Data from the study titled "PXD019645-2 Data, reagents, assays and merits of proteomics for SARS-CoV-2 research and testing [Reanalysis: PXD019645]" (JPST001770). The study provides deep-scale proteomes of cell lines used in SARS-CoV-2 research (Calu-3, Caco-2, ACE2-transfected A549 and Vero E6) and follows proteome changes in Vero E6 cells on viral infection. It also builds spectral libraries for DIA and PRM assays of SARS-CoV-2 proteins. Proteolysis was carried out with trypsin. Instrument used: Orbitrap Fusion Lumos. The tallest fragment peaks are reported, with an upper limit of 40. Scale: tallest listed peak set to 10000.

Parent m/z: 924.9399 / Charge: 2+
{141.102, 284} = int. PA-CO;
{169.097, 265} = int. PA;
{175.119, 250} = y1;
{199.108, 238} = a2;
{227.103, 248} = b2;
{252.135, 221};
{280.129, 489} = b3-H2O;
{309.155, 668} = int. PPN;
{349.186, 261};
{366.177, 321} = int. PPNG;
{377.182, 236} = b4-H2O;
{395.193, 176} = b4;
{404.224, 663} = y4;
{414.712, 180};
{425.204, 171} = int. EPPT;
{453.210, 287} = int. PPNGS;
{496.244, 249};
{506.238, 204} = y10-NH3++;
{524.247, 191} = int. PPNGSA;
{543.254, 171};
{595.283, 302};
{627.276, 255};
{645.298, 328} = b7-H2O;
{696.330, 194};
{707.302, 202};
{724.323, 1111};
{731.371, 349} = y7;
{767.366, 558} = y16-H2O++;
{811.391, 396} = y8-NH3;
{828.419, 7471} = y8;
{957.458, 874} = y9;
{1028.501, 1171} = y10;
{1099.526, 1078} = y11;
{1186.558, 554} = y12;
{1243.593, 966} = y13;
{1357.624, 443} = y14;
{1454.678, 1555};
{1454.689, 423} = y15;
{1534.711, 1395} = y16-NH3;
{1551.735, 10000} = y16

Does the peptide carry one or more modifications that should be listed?
None.

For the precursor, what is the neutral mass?
1847.865 Da, from (m/z − 1.00728) × 2.

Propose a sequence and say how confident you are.
EPAPPNGSAAEPPTEAASR
Chance of being right: 0.99